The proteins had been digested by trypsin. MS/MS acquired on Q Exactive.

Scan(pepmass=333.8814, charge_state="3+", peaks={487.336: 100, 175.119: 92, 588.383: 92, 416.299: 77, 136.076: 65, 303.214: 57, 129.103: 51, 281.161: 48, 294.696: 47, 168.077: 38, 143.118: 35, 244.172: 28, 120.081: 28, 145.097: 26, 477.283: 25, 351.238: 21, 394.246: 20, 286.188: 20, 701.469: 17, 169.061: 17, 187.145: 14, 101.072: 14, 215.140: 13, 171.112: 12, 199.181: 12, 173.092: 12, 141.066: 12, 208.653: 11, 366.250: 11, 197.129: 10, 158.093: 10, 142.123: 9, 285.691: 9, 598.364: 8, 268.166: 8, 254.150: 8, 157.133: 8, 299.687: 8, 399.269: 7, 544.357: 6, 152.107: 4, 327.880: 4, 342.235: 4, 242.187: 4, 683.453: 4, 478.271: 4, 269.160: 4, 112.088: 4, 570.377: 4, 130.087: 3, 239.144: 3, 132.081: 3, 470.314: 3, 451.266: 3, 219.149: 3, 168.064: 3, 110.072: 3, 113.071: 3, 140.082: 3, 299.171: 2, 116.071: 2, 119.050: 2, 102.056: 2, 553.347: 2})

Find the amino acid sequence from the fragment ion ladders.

Neutral precursor mass: 998.622 Da, from m/z 333.8814 at charge 3+.

y series, reading in from the C-terminus, initial value water plus a proton (19.018):
y1 175.119: +156.101 = R
y2 303.214: +128.095 = K
y3 416.299: +113.085 = L/I
y4 487.336: +71.037 = A
y5 588.383: +101.047 = T
y6 701.469: +113.086 = L/I
Remainder from the last y ion to MH+: 298.16 = residues not identified by this step

Sequence with mass gaps: [gap 298.16]LTALKR. Mass does not tell L from I, so L stands for either.

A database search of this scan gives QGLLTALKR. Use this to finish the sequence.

- QGL: calculated 298.164, observed 298.16
The whole peptide comes to 998.624 Da, against 998.622 measured.

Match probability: 0.99
Assignments: y4 = 487.336, y1 = 175.119, y5 = 588.383, y3 = 416.299, y2 = 303.214, b3-H2O = 281.161, y5^2 = 294.696, b2-H2O = 168.077, int GL-CO = 143.118, y4^2 = 244.172, int TA-CO = 145.097, y6^2 = 351.238, b4-H2O = 394.246, y2-NH3 = 286.188, y6 = 701.469, b2-NH3 = 169.061, int LT-CO = 187.145, a1 = 101.072, int LT = 215.140, int GL = 171.112, int TA = 173.092, y3^2 = 208.653, int LT-H2O = 197.129, a2 = 158.093, y5-H2O^2 = 285.691, y3-NH3 = 399.269, precursor-H2O^3 = 327.880, y6-H2O^2 = 342.235, int LK = 242.187, y6-H2O = 683.453, imm R-NH3 = 112.088, y5-H2O = 570.377, y4-NH3 = 470.314, b3 = 299.171